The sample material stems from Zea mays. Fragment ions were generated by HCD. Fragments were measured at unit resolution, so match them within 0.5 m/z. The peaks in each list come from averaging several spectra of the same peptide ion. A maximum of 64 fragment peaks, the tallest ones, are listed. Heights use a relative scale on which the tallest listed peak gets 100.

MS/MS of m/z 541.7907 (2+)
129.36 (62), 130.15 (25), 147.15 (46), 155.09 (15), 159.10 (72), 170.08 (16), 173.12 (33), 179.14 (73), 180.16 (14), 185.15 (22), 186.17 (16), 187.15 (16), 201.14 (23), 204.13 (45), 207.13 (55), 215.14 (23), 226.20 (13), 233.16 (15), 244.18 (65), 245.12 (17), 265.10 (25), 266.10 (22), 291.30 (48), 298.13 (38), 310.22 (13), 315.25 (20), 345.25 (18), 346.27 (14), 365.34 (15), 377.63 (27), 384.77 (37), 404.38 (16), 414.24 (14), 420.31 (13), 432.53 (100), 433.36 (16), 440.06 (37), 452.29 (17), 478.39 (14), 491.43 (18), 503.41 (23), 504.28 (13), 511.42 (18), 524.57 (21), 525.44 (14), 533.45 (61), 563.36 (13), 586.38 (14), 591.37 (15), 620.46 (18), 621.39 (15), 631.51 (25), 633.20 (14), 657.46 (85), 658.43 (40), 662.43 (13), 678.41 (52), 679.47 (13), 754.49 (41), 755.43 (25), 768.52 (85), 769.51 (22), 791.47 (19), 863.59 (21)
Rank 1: WQHQVISGK
Match probability: 0.99
Other contenders: n/a
Identified fragments:
mz,ion
147.15,y1
204.13,y2
291.30,y3
404.38,y4
503.41,y5
631.51,y6
768.52,y7
384.77,y7^2
315.25,b2
452.29,b3
298.13,b2-17
563.36,b4-17
662.43,b5-17
769.51,y7 M+1